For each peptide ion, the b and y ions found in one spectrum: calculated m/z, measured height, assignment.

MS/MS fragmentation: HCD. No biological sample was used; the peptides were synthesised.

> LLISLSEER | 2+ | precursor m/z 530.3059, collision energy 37
| 175.12 | 19 | y1;
| 227.18 | 50 | b2;
| 304.16 | 20 | y2;
| 340.26 | 1 | b3;
| 427.29 | 2 | b4;
| 433.20 | 4 | y3;
| 520.24 | 24 | y4;
| 633.32 | 23 | y5;
| 720.35 | 100 | y6;
| 833.44 | 89 | y7;
| 946.52 | 10 | y8

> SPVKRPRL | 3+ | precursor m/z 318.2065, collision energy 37
| 185.09 | 2 | b2;
| 271.18 | 12 | y4++;
| 288.20 | 4 | y2;
| 333.21 | 4 | b6++;
| 335.23 | 39 | y5++;
| 384.76 | 100 | y6++;
| 385.26 | 78 | y3;
| 412.26 | 4 | b4;
| 433.29 | 18 | y7++;
| 541.36 | 2 | y4;
| 669.45 | 2 | y5

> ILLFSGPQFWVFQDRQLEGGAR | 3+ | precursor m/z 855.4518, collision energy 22
| 227.18 | 60 | b2;
| 340.26 | 30 | b3;
| 360.20 | 2 | y4;
| 487.33 | 7 | b4;
| 574.36 | 5 | b5;
| 631.38 | 4 | b6;
| 638.82 | 3 | y11++;
| 688.36 | 3 | y12++;
| 781.40 | 5 | y13++;
| 854.93 | 9 | y14++;
| 886.49 | 2 | y8;
| 967.49 | 36 | y16++;
| 996.00 | 65 | y17++;
| 1039.51 | 100 | y18++;
| 1113.05 | 79 | y19++;
| 1169.59 | 71 | y20++;
| 1226.13 | 4 | y21++

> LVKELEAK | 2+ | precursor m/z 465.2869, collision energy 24
| 147.11 | 14 | y1;
| 213.16 | 49 | b2;
| 218.15 | 67 | y2;
| 341.25 | 2 | b3;
| 347.19 | 4 | y3;
| 359.21 | 100 | y6++;
| 408.74 | 40 | y7++;
| 460.28 | 12 | y4;
| 470.30 | 7 | b4;
| 583.38 | 3 | b5;
| 589.32 | 30 | y5;
| 712.42 | 17 | b6;
| 717.41 | 100 | y6;
| 783.46 | 4 | b7;
| 816.48 | 12 | y7

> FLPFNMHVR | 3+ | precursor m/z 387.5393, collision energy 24
| 175.12 | 6 | y1;
| 261.16 | 11 | b2;
| 274.19 | 6 | y2;
| 328.67 | 3 | y5++;
| 402.20 | 15 | y6++;
| 411.25 | 8 | y3;
| 450.73 | 100 | y7++;
| 542.29 | 11 | y4;
| 656.33 | 46 | y5;
| 803.40 | 29 | y6